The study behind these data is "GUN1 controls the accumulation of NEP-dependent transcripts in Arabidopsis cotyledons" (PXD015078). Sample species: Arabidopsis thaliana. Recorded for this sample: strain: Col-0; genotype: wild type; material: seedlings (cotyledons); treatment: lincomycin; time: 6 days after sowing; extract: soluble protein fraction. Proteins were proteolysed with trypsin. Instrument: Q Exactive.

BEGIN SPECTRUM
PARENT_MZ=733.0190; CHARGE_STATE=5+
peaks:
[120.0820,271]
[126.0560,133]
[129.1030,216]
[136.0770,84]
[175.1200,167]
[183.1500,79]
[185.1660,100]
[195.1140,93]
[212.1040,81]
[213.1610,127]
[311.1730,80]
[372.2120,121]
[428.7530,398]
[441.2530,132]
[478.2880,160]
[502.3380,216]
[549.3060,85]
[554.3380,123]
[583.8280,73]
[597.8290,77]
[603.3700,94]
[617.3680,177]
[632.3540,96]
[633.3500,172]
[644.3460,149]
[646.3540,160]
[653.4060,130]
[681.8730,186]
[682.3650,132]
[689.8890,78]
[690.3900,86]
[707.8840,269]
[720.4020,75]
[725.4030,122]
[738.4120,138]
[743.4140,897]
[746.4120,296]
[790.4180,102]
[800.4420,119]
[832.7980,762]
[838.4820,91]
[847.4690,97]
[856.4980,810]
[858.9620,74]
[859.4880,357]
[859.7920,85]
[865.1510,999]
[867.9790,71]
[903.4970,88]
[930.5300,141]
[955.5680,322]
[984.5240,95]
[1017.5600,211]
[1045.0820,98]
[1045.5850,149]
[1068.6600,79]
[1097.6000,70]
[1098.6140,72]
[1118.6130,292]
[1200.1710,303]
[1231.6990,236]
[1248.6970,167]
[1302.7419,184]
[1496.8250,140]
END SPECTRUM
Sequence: SSKPPFVIVLPPPNVTGALHIGHALTSAIEDTIIR [high]
Mods: none
Formula: C168H274N44O47
Calculated monoisotopic mass: 3660.0403 Da
Error: +5.0 ppm
Explained intensity: 76%
Measured neutral mass: 3660.059 Da
Order not shown by the fragments: S1-F6, P13-V15, T16-I21, T32-I34
What each peak is: y25(3+) at 865.1510, b7 at 743.4140, b8 at 856.4980, y24(3+) at 832.7980, b8(2+) at 428.7530, y7 at 859.4880, b9 at 955.5680, y23(2+) at 1200.1710, y6 at 746.4120, y10 at 1118.6130, F immonium at 120.0820, y11 at 1231.6990, y4 at 502.3380, y9 at 1017.5600, y12 at 1302.7419, y5 at 617.3680, y24(2+) at 1248.6970, y1 at 175.1200, b9(2+) at 478.2880, y20(2+) iso1 at 1045.5850, b6 at 644.3460, y8 at 930.5300, y14 at 1496.8250, internal PPFV at 441.2530, internal PPFVIV at 653.4060, internal VI at 213.1610, internal PPFVI at 554.3380, b7-18 at 725.4030, b7(2+) at 372.2120, y23(3+) at 800.4420, internal VI-28 at 185.1660, y20(2+) at 1045.0820, internal PP at 195.1140, b8-18 at 838.4820, internal PN at 212.1040, internal PNV at 311.1730, b10 at 1068.6600, y13(2+) at 720.4020